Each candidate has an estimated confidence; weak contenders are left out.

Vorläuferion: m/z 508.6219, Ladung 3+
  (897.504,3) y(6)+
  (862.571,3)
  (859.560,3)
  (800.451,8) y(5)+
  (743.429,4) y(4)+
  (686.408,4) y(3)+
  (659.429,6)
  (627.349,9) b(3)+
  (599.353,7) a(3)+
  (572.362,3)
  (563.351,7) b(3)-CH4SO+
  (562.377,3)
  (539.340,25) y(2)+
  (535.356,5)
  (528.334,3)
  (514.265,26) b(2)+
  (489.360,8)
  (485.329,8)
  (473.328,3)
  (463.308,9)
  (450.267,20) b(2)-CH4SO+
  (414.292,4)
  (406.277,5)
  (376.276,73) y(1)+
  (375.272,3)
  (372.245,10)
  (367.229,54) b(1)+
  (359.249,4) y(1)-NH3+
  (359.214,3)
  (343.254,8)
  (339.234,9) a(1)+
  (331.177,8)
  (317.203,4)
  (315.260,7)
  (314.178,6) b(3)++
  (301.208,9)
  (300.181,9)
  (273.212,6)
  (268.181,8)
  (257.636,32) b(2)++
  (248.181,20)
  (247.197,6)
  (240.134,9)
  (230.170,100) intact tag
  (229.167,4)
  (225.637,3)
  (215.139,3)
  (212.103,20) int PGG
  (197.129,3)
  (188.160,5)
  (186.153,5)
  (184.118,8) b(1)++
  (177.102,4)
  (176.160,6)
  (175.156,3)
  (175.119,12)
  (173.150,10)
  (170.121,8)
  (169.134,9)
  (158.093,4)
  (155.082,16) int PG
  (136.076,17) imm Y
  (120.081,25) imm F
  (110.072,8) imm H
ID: (+229.16)-HM(+15.99)LPGGFYK(+229.16) (99%)
Calculated monoisotopic mass: 1522.8372 Da
Mass error: +4.4 ppm
Intensity explained: 66%
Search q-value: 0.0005
From protein: 60S ribosomal protein L32 (EMIHUDRAFT_351999, R1F8R6)
Protein's organism: Emiliania huxleyi
Measured neutral mass: 1522.844 Da
Order not shown by the fragments: none

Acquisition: Species: Emiliania huxleyi. Proteolysis was carried out with trypsin. The measurements used Q Exactive HF as the mass spectrometer and HCD for fragmentation.